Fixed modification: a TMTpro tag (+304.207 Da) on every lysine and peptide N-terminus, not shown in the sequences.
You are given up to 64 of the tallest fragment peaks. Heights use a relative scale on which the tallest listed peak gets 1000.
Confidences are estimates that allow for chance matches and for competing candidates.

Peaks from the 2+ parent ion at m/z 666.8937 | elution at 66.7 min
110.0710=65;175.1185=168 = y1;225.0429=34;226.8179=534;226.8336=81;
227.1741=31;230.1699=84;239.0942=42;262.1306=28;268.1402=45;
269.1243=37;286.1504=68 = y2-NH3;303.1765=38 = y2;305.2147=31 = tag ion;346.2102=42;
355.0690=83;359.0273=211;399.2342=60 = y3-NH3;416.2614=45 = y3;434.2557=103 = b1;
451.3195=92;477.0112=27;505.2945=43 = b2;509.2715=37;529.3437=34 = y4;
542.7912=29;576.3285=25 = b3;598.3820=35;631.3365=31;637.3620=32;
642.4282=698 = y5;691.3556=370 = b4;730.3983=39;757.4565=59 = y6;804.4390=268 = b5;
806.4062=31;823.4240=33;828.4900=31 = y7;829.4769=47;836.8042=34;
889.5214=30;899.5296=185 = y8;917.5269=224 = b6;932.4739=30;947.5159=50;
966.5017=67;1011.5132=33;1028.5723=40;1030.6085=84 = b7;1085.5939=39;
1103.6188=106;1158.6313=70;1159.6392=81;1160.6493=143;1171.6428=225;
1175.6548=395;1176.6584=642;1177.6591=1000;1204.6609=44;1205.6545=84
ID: EAADLLLQR - very strong, 99%
Molecular formula: C52[13C]7H102N14[15N]2O18
Explained intensity: 34%
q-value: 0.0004
Measured neutral mass: 1331.773 Da
Residues the ladder does not order: none

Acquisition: Proteolysis: trypsin. Data acquired on Orbitrap Fusion Lumos.